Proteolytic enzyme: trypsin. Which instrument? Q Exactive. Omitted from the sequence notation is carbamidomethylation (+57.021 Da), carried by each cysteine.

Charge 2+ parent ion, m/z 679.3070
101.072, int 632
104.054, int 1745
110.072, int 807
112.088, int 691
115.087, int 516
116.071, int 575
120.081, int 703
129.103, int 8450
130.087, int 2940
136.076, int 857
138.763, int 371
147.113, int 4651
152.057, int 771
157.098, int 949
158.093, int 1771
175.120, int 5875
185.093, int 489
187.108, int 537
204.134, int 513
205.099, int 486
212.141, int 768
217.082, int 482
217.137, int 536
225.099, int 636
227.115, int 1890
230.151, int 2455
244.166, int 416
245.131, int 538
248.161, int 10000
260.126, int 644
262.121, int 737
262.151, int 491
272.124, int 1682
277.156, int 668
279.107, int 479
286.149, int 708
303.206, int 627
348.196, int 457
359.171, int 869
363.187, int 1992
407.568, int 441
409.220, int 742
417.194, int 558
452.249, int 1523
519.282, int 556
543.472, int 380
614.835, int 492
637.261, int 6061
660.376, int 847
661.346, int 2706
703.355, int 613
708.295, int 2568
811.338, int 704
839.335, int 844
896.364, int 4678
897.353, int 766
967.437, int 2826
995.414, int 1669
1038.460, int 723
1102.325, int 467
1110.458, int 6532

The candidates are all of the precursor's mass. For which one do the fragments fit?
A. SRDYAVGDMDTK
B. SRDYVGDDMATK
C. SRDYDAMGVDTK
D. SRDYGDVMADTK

Option: C; peptide: SRDYDAMGVDTK.

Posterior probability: 99%
Peak annotations: imm. M 104.054 | imm. R-NH3 112.088 | y1-H2O 129.103 | y1-NH3 130.087 | imm. Y 136.076 | y1 147.113 | internal GV 157.098 | internal DT 217.082 | b2-NH3 227.115 | y2-H2O 230.151 | y2 248.161 | internal GVD 272.124 | b3 359.171 | y3 363.187 | y5 519.282 | b5 637.261 | y7-H2O 703.355 | b6 708.295 | a7 811.338 | b7 839.335 | b8 896.364 | a9 967.437 | b9 995.414 | b10 1110.458